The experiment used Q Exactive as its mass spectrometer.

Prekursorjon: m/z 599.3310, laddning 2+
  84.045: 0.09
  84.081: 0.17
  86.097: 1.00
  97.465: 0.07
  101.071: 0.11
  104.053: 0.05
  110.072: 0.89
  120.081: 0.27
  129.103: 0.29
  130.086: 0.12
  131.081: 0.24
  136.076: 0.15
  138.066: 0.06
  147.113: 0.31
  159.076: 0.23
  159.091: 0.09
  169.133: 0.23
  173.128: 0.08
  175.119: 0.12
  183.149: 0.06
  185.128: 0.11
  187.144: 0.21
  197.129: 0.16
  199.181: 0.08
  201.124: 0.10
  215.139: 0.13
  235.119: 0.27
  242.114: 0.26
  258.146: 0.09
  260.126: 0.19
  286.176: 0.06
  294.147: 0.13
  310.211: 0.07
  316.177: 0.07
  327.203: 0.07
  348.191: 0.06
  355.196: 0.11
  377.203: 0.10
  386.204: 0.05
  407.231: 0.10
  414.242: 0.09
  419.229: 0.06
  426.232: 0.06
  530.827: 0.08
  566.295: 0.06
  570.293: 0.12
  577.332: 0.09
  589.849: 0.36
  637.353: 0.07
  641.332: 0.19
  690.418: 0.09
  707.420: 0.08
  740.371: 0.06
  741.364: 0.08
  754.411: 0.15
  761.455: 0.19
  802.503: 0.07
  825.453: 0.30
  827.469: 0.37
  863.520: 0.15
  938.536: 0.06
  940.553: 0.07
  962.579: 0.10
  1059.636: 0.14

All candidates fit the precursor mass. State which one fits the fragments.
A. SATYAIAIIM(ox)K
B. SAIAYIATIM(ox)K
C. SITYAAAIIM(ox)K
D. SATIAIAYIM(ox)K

D, namely SATIAIAYIM(ox)K.

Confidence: high
Annotated peaks: y1 (147.11), y2 (294.15), y3 (407.23), y4 (570.29), y5 (641.33), y6 (754.41), y7 (825.45), y8 (938.54), b2 (159.08), b3 (260.13), y1-18 (129.10), y1-17 (130.09), y5-64 (577.33), y6-64 (690.42), y7-64 (761.46), b3-18 (242.11), b4-18 (355.20), b5-18 (426.23), a2 (131.08), internal ATI (286.18), internal IAY (348.19), internal AIAY (419.23), imm K-17 (84.08), imm L/I (86.10), imm M (104.05), imm Y (136.08)